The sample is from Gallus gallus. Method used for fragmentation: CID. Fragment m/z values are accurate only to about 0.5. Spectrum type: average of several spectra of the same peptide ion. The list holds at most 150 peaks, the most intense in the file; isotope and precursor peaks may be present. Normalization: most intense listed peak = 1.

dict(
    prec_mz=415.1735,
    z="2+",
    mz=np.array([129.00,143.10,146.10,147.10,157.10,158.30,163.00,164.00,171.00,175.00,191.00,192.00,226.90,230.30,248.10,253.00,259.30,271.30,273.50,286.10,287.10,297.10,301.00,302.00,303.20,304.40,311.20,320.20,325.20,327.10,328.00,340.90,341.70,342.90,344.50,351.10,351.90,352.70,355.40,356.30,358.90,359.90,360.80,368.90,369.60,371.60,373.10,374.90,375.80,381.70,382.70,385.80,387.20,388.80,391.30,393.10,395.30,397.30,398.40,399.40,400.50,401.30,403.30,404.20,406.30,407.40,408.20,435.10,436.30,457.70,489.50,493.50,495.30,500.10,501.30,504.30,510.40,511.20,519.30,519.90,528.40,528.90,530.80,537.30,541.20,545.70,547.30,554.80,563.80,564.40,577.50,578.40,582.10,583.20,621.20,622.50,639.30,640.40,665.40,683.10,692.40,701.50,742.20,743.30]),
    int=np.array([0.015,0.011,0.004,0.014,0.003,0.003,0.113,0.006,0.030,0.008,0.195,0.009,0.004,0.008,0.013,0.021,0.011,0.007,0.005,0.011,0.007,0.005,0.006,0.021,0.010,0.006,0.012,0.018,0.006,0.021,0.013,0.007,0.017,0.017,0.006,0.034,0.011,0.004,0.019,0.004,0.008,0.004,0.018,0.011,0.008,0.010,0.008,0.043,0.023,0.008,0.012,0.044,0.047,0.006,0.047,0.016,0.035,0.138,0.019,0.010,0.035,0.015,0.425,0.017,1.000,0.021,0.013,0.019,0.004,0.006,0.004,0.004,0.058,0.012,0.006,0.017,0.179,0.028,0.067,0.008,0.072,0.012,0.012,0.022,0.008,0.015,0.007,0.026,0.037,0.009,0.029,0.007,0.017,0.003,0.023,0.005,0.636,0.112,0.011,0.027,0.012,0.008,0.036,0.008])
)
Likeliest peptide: SCEDFTK - 99%
PTMs: none; Formula: C34H52N8O14S; Calculated monoisotopic mass: 828.3324 Da; Matched intensity: 56%; Protein match: Riboflavin-binding protein (P02752); Position in protein: 80-86; Species: Gallus gallus
Interpreted peaks: 406.30 = p-H2O++ | 639.30 = y5 | 191.00 = b2 | 510.40 = y4 | 163.00 = a2 | 640.40 = y5 iso1 | 742.20 = y6 | 395.30 = y3 | 511.20 = y4 iso1 | 683.10 = b6 | 621.20 = y5-H2O | 302.00 = b3-H2O | 743.30 = y6 iso1